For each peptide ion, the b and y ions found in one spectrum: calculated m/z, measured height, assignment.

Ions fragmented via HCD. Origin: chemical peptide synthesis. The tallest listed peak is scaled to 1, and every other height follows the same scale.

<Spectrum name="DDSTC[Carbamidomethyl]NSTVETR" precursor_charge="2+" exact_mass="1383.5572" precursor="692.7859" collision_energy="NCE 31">
<mass_to_charge>175.119 231.061 276.167 318.093 405.209 483.719 504.278 534.243 605.325 692.357 806.400 966.431 1067.479</mass_to_charge>
<ab>0.19 0.40 0.41 0.12 0.44 0.10 0.32 0.09 0.39 0.60 0.75 1.00 0.24</ab>
<annotation>"y1" "b2" "y2" "b3" "y3" "y8++" "y4" "y9++" "y5" "y6" "y7" "y8" "y9"</annotation>
</Spectrum>

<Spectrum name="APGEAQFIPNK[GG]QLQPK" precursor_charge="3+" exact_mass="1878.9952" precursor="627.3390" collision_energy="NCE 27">
<mass_to_charge>147.113 169.097 226.119 244.166 355.161 372.224 426.198 428.256 485.308 533.804 554.257 590.346 613.367 634.325 663.880 698.354 701.325 727.909 754.896 763.428 814.409 818.926 827.949 855.505 856.460 904.986 969.548 1066.600 1179.684 1326.753</mass_to_charge>
<ab>0.03 0.06 0.02 0.33 0.10 0.04 0.03 0.04 0.07 1.00 0.19 0.05 0.11 0.02 0.01 0.01 0.43 0.01 0.01 0.03 0.28 0.01 0.01 0.07 0.10 0.04 0.06 0.63 0.02 0.01</ab>
<annotation>"y1" "b2" "b3" "y2" "b4" "y3" "b5" "y6++" "y4" "y8++" "b6" "y9++" "y5" "b11++" "y10++" "b12++" "b7" "y11++" "b13++" "y12++" "b8" "b14++" "y13++" "y6" "y14++" "y15++" "y7" "y8" "y9" "y10"</annotation>
</Spectrum>

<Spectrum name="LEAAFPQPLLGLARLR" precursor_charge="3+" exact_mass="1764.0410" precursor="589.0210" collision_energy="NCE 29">
<mass_to_charge>175.119 243.134 314.171 385.208 504.837 532.277 568.867 617.393 690.927 726.446 761.964 826.486 1008.668</mass_to_charge>
<ab>0.02 0.29 0.13 0.06 0.06 0.02 0.02 0.91 0.36 0.31 1.00 0.17 0.02</ab>
<annotation>"y1" "b2" "b3" "b4" "y9++" "b5" "y10++" "y11++" "y12++" "y13++" "y14++" "y15++" "y9"</annotation>
</Spectrum>

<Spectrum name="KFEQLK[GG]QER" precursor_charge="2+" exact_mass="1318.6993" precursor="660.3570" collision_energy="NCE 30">
<mass_to_charge>175.119 276.171 304.162 405.213 432.220 522.775 533.272 596.309 646.356 674.358 787.442 888.494 915.501 1044.543 1145.595 1191.612</mass_to_charge>
<ab>0.16 0.14 0.06 0.10 0.24 0.04 0.04 0.18 0.07 0.44 0.32 0.08 0.48 1.00 0.06 0.84</ab>
<annotation>"y1" "b2" "y2" "b3" "y3" "y7++" "b4" "y8++" "b5" "y4" "y5" "b6" "y6" "y7" "b8" "y8"</annotation>
</Spectrum>

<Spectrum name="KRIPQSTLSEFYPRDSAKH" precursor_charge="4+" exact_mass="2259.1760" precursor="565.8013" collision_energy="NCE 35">
<mass_to_charge>156.077 248.174 284.172 285.203 312.203 355.719 398.287 405.714 406.243 442.241 462.785 487.246 495.340 560.780 570.822 623.399 625.302 668.818 710.431 725.360 775.884 810.422 811.478 819.400 924.562 973.485 989.013 1120.553</mass_to_charge>
<ab>1.00 0.05 0.03 0.03 0.02 0.03 0.03 0.02 0.05 0.02 0.03 0.02 0.02 0.09 0.03 0.07 0.05 0.22 0.03 0.08 0.03 0.09 0.04 0.06 0.01 0.02 0.03 0.02</ab>
<annotation>"y1" "b4++" "y2" "b2" "b5++" "b6++" "b3" "y7++" "b7++" "y4" "b8++" "y8++" "b4" "y9++" "b10++" "b5" "y10++" "y11++" "b6" "y12++" "y13++" "y7" "b7" "y14++" "b8" "y8" "b17++" "y9"</annotation>
</Spectrum>